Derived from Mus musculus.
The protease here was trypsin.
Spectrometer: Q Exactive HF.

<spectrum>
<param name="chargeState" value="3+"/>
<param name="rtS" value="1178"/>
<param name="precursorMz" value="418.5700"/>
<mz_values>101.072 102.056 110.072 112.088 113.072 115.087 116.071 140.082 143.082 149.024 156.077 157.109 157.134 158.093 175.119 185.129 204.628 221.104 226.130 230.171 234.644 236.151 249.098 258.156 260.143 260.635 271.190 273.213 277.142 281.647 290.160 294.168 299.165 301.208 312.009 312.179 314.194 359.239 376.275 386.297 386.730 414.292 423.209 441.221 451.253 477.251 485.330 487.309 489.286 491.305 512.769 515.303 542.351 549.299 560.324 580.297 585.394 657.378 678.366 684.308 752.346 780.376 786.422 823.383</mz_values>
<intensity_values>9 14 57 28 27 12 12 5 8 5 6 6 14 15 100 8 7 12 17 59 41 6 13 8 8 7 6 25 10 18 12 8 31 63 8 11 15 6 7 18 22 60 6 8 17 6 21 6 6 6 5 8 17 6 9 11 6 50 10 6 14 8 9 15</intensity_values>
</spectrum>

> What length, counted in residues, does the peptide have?
Residues: 9.

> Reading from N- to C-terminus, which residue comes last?
Arginine [R].

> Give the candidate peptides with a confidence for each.
(+229.16)-AIAGDEHRR (0.99)

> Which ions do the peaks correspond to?
E immonium	102.056
H immonium	110.072
R-NH3 immonium	112.088
y1-H2O+	157.109
IA-CO internal	157.134
y1-NH3+	158.093
y1+	175.119
IA internal	185.129
y3-NH3++	226.130
tag ion	230.171
y3++	234.644
a1+	273.213
y4-H2O++	290.160
HR internal	294.168
y4++	299.165
b1+	301.208
y2-NH3+	314.194
a2+	386.297
b2+	414.292
EHR internal	423.209
y3-NH3+	451.253
y8++	477.251
b3+	485.330
b4+	542.351
y4-NH3+	580.297
b5+	657.378
y6-NH3+	752.346
b6+	786.422
y7-NH3+	823.383